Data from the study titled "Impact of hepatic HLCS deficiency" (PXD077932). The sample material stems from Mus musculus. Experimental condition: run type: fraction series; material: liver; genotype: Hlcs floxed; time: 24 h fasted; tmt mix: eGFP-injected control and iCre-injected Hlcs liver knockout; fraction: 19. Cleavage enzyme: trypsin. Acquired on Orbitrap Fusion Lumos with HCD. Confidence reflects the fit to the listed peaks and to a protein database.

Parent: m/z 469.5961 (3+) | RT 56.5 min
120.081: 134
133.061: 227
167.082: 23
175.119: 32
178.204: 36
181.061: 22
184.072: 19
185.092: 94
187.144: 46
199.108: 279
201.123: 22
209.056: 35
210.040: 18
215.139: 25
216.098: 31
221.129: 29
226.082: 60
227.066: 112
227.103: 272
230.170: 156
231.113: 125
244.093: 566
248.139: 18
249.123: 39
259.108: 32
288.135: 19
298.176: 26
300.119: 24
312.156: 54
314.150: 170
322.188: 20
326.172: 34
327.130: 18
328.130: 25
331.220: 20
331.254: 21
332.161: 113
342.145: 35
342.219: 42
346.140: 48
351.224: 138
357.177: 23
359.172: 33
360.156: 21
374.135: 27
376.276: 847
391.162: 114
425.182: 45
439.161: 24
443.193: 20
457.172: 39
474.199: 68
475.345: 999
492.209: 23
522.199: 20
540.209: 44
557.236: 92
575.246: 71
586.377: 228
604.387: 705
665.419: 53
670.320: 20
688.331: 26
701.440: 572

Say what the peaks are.
376.276 [y1 +K[TMT6plex]], 475.345 [y2 +V], 604.387 [y3 +E], 701.440 [y4 +P], 351.224 [y4^2+], 244.093 [b2 +DQ], 391.162 [b3 +F], 492.209 [b4 +T], 586.377 [y3-H2O], 342.219 [y4-H2O^2+], 226.082 [b2-H2O], 227.066 [b2-NH3], 374.135 [b3-NH3], 474.199 [b4-H2O], 575.246 [b5-H2O], 688.331 [b6-H2O], 216.098 [a2], 187.144 [internal TL-CO], 199.108 [internal PE-CO], 215.139 [internal TL], 221.129 [internal FT-CO], 227.103 [internal PE], 231.113 [internal FT-H2O], 249.123 [internal FT], 326.172 [internal PEV], 120.081 [immonium F], 230.170 [whole tag]

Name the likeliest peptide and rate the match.
  DQFTTLPEVK[TMT6plex], 99%